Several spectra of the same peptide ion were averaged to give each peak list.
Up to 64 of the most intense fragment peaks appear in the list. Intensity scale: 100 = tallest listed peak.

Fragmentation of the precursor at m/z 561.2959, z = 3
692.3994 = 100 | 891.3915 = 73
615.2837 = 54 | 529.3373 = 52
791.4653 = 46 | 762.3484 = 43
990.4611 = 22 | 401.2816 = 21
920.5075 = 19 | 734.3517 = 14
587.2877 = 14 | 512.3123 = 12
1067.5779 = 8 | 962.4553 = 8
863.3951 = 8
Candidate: ERPTMFEVYQLLR, probability 0.99
Calculated monoisotopic mass: 1680.8658 Da | Bonds covered: 6 of 12 | Stretches of unproven order: E1-M5, L11-R13
Marked peaks:
692.3994 = 100 [y5] | 891.3915 = 73 [b7]
615.2837 = 54 [b5] | 529.3373 = 52 [y4]
791.4653 = 46 [y6] | 762.3484 = 43 [b6]
990.4611 = 22 [b8] | 401.2816 = 21 [y3]
920.5075 = 19 [y7] | 734.3517 = 14 [a6]
587.2877 = 14 [a5] | 512.3123 = 12 [y4-17]
1067.5779 = 8 [y8] | 962.4553 = 8 [a8]
863.3951 = 8 [a7]

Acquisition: The material is from Zea mays. Fragmentation technique: CID.